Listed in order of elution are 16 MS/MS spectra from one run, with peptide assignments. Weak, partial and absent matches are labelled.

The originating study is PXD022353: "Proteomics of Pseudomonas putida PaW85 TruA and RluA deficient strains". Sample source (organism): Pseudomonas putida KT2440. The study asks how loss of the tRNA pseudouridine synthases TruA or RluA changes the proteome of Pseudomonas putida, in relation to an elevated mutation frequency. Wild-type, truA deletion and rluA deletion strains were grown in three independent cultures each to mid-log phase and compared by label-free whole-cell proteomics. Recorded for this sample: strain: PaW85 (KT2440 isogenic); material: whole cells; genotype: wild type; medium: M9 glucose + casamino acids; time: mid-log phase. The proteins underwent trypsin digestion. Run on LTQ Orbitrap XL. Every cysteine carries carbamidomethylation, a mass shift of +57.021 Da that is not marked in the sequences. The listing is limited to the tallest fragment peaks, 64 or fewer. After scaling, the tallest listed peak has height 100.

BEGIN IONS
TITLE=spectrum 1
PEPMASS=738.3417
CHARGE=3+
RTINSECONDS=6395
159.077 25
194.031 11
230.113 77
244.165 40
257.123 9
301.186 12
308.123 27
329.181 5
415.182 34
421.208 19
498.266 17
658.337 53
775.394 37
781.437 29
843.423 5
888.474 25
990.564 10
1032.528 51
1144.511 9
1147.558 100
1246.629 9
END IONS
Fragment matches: {"y_2": 244.165, "b_3": 257.123, "internal PTTD": 415.182, "b_5": 498.266, "y_6": 658.337, "y_8": 843.423, "y_11": 1144.511}
Top hit: AGQQLPEGMGVDADGQPTTDPK as its M+1 isotope (prob. 0.80) or AGQQLPEGMGVDANGEPTTDPK as its M+1 isotope (prob. 0.10)
Another sequence also explains some of the peaks.

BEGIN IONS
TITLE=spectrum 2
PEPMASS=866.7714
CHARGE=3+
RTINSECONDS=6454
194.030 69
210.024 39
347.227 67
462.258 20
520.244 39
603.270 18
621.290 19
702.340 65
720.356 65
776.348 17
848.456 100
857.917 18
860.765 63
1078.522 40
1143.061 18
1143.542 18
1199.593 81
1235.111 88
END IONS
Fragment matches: {"y_4": 520.244, "y_7": 776.348, "precursor-NH3+++": 860.765, "y_21++": 1078.522, "y_22++": 1143.061, "y_23++": 1199.593, "y_24++": 1235.111}
Top hit: KALENAINNLRGGAAVNDANAEESR as its M+1 isotope (prob. 0.90)

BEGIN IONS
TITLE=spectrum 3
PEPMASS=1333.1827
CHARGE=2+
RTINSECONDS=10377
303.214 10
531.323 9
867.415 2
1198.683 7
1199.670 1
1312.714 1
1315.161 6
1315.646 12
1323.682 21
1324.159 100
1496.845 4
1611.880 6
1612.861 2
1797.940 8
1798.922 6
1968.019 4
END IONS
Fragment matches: {"y_2": 303.214, "y_4": 531.323, "b_9": 867.415, "y_11": 1198.683, "y_12": 1312.714, "precursor-H2O++": 1323.682, "precursor-NH3++": 1324.159, "y_14": 1496.845, "y_15": 1611.880, "y_17": 1797.940, "y_19": 1968.019}
Top hit: QMGATHAAVADDLANPASAILDIDRK as its M+1 isotope (prob. 0.90)

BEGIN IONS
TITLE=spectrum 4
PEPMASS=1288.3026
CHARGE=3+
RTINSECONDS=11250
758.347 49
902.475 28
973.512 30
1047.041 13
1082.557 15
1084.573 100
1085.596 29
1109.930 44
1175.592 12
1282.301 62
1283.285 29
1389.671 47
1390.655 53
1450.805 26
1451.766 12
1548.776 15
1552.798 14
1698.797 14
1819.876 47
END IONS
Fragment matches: {"b_7": 758.347, "b_17++": 902.475, "b_19++": 973.512, "b_20++": 1047.041, "b_21++": 1082.557, "b_10": 1084.573, "precursor-NH3+++": 1282.301, "y_26++": 1389.671, "y_29++": 1552.798, "y_15": 1698.797}
Top hit: RNDTVGDKVVPISIHGDAAFAGQGVVMETFQMSQTR as its M+1 isotope (prob. 0.55) or something unlisted (prob. 0.45)

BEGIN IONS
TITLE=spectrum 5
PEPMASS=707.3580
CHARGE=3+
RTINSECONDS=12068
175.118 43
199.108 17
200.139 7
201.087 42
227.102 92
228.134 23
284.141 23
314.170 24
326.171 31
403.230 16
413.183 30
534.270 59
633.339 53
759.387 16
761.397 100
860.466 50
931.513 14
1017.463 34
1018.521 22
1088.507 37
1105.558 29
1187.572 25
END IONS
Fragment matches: {"y_1": 175.118, "internal TP": 199.108, "internal VQ-CO": 200.139, "b_2": 201.087, "internal VQ": 228.134, "internal PW": 284.141, "b_3": 314.170, "y_3": 403.230, "internal PWE": 413.183, "y_4": 534.270, "y_5": 633.339, "y_13++": 759.387, "y_6": 761.397, "y_7": 860.466, "y_8": 931.513, "y_9": 1018.521, "y_10": 1105.558, "b_11": 1187.572}
Top hit: EALVSTPWESSAVQVMVER as its M+2 isotope (prob. 0.99)

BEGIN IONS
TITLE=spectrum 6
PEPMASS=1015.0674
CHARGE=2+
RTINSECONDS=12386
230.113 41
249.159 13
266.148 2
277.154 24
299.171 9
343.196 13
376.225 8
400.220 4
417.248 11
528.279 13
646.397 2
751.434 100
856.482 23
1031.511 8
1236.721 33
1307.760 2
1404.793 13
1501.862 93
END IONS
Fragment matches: {"b_2": 230.113, "internal PPA": 266.148, "internal QLG": 299.171, "b_3": 343.196, "b_4": 400.220, "b_5": 528.279, "y_15++": 751.434, "y_8": 856.482, "y_12": 1236.721, "y_13": 1307.760, "y_14": 1404.793, "y_15": 1501.862}
Top hit: TQLGQPPAPGLLPALADLEK (prob. 0.65) or TQLGQPPAPGLLPALGELEK (prob. 0.25)
Another sequence also explains some of the peaks.

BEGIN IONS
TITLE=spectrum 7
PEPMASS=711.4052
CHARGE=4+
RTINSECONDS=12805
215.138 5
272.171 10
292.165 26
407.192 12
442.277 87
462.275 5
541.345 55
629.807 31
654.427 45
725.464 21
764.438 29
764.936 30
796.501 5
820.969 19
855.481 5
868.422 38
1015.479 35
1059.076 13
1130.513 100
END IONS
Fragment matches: {"y_4": 442.277, "y_5": 541.345, "y_6": 654.427, "y_7": 725.464, "b_14++": 764.438, "b_14++ iso1": 764.936, "y_8": 796.501, "b_15++": 820.969, "b_16-H2O++": 855.481}
Top hit: LLANLHAERPIDALISTSEAAIVPVAR as its M+2 isotope (prob. 0.90)

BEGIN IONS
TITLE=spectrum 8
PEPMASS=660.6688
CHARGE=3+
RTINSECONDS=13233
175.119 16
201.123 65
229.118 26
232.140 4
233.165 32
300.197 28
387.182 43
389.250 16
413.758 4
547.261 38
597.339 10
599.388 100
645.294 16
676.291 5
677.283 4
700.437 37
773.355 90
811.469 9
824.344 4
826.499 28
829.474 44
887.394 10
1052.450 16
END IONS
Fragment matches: {"y_1": 175.119, "internal LD-CO": 201.123, "internal LD": 229.118, "a_2": 233.165, "y_5++": 300.197, "y_3": 389.250, "y_5": 599.388, "b_6": 677.283, "y_6": 700.437, "y_7-H2O": 811.469, "b_7": 824.344, "y_7": 829.474, "b_9": 1052.450}
Top hit: FLDEN(deam)GFLDVETPILTR (prob. 0.85) or something unlisted (prob. 0.15)

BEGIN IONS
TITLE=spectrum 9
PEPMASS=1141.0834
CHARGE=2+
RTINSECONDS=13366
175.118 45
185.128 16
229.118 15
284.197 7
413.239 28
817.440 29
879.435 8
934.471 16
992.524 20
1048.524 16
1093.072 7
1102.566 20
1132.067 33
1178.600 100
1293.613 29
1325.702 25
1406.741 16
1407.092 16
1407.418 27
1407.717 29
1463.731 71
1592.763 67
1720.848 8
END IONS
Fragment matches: {"y_1": 175.118, "b_2": 185.128, "internal VE": 229.118, "b_3": 284.197, "b_4": 413.239, "b_7": 817.440, "y_7": 879.435, "y_15++": 934.471, "y_8": 992.524, "y_17++": 1048.524, "b_10": 1102.566, "precursor-NH3++": 1132.067, "y_9": 1178.600, "y_10": 1293.613, "y_12": 1463.731, "y_13": 1592.763, "y_14": 1720.848}
Top hit: AIVEFKEGLDWLMNETTKR as its M+1 isotope (prob. 0.99)

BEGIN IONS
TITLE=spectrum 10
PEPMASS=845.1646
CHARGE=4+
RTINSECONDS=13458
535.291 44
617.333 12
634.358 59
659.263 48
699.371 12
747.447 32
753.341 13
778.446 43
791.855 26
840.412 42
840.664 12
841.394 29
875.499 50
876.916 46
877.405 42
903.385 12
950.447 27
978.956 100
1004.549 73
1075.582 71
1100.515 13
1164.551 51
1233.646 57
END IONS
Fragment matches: {"y_4": 535.291, "y_11++": 617.333, "y_5": 634.358, "b_6": 659.263, "y_6": 747.447, "b_14++": 791.855, "precursor-NH3++++": 840.412, "precursor-NH3++++ iso1": 840.664, "b_15++": 841.394, "y_7": 875.499, "b_16++": 876.916, "b_8": 903.385, "b_17++": 950.447, "b_18++": 978.956, "y_8": 1004.549, "y_9": 1075.582, "b_20++": 1100.515, "y_11": 1233.646}
Top hit: NDEKGDPFINESHVVAFGWGTAEQLVEMKK as its M+2 isotope (prob. 0.99)

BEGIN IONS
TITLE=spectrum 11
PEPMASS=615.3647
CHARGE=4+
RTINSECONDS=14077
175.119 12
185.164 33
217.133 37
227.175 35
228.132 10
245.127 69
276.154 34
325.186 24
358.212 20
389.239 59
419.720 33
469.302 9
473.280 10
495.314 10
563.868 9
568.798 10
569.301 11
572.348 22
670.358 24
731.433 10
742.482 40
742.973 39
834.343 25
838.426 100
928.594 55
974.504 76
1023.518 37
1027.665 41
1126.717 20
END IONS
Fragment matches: {"b_2": 228.132, "internal PFI": 358.212, "y_13+++": 495.314, "y_10++": 563.868, "y_13++": 742.482, "y_8": 928.594, "b_8": 974.504, "y_9": 1027.665, "y_10": 1126.717}
Top hit: NLRLNFSEPFIVVGQTLLIRK as its M+1 isotope (prob. 0.90)

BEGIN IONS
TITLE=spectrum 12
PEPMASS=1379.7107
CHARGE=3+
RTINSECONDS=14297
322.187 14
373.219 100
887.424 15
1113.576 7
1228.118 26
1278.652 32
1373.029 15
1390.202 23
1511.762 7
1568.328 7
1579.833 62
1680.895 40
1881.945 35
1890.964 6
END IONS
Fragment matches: {"b_3": 322.187, "y_3": 373.219, "b_8": 887.424, "precursor-NH3+++": 1373.029, "y_15": 1579.833, "y_16": 1680.895}
Top hit: AHLTDSYVLLKDGEAWLFGSHITPLTTASTHVIADPTR as its M+3 isotope (prob. 0.60) or something unlisted (prob. 0.40)

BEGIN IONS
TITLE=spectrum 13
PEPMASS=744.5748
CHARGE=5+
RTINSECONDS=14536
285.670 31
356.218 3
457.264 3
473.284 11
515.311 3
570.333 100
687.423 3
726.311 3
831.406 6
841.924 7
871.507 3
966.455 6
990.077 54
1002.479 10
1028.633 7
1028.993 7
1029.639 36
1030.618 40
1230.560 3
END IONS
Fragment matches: {"y_6++": 285.670, "y_5": 473.284, "y_6": 570.333, "b_15++": 841.924, "y_9": 871.507, "b_18++": 1028.993, "b_21-NH3++": 1230.560}
Top hit: ALEAFAEHFKDNPLVMDQWFSVQAASTLPGGLAR as its M+2 isotope (prob. 0.45) or ALDAFAEHFKDNPLVM(ox)DQWFSVQAASTLPGGLAR (prob. 0.05) or ALEAFAEHFKDNPLVMDQWFSVQ(deam)AASTLPGGLAR as its M+1 isotope (prob. 0.05) or something unlisted (prob. 0.45)

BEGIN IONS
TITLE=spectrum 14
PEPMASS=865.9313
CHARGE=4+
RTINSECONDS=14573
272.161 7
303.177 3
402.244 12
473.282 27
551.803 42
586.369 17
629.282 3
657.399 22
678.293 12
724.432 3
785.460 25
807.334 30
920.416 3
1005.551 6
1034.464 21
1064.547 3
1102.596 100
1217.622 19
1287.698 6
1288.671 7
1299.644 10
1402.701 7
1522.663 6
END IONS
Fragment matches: {"y_5": 678.293, "y_6": 807.334, "y_7": 920.416, "y_8": 1034.464, "b_14": 1299.644, "y_13": 1522.663}
Top hit: WVLTAGLGGMGGAQPLAATLAGACSLNIECQQSR as its M+2 isotope (prob. 0.60) or something unlisted (prob. 0.40)

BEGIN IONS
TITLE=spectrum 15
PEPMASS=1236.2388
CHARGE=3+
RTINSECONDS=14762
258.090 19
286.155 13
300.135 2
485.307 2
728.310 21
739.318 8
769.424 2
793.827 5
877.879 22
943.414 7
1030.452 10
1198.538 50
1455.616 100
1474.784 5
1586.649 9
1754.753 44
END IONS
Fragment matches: {"internal PC": 258.090, "b_2": 286.155, "internal PAM": 300.135, "y_14++": 728.310, "y_7": 739.318, "b_7-H2O": 769.424, "y_15++": 793.827, "y_17++": 877.879, "y_9": 943.414, "y_10": 1030.452, "y_12": 1198.538, "y_14": 1455.616, "y_15": 1586.649, "y_17": 1754.753}
Top hit: WVLSTSIIGDGDTLSFGTTPAMPCPASGFGEGSFDK as its M+1 isotope (prob. 0.60) or something unlisted (prob. 0.40)

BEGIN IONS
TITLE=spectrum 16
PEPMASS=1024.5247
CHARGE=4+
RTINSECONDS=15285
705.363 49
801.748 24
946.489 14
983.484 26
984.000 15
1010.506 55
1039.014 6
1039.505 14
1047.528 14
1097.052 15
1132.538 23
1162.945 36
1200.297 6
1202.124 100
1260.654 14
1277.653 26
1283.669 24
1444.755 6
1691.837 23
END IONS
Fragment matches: {"y_23+++": 801.748, "y_9": 946.489, "y_19++": 983.484, "y_20-NH3++": 1039.014, "y_20++": 1047.528, "y_21++": 1097.052, "y_11": 1132.538, "y_32+++": 1162.945, "y_23++": 1202.124, "y_12": 1260.654, "y_24++": 1283.669, "y_14": 1444.755, "b_14": 1691.837}
Top hit: YTTNQPIAIHEFLYPLVQGYDSVALKADVELGGTDQK as its M+1 isotope (prob. 0.65) or YTSQQPIAIHEFLYPLVQGYDSVALKADVELGGTDQK as its M+1 isotope (prob. 0.25)
Another sequence also explains some of the peaks.